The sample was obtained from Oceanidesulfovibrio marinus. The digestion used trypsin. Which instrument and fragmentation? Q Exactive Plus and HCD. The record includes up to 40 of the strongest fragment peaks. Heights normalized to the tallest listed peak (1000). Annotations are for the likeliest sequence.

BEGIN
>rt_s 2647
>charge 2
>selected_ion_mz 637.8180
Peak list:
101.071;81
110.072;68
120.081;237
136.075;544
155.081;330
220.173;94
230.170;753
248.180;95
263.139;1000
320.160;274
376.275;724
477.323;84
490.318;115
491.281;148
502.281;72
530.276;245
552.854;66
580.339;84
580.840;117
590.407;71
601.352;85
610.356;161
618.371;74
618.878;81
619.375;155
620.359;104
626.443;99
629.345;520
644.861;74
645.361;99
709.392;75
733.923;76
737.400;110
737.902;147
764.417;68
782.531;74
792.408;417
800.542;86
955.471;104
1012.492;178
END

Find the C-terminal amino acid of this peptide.
F, that is, phenylalanine.

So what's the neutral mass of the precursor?
(m/z − 1.00728) × 2 = 1273.621 Da.

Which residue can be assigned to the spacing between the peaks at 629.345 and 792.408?
Observed difference: 163.063. Matching residue: tyrosine (Y). Residue mass: 163.063.

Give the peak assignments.
* 263.14 = y(2)
* 320.16 = y(3)
* 530.28 = b(3)
* 629.35 = b(4)
* 792.41 = b(5)
* 955.47 = b(6)
* 1012.49 = b(7)
* 502.28 = a(3)
* 601.35 = a(4)
* 764.42 = a(5)
* 155.08 = int GP
* 120.08 = imm F
* 136.08 = imm Y
* 230.17 = whole tag

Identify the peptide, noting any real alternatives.
[TMT6plex]-DNAVYYGPF - 98%

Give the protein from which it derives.
UvrABC system protein C (uvrC, A0ABX6NEL7), residues 130 to 138.

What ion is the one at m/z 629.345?
At m/z 629.345 the ion is b(4), which denotes the first 4 residues (DNAV), charge 1+.

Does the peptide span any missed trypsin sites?
Missed sites: 0.

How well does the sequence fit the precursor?
The expected m/z is 637.8164, making the error +2.6 ppm.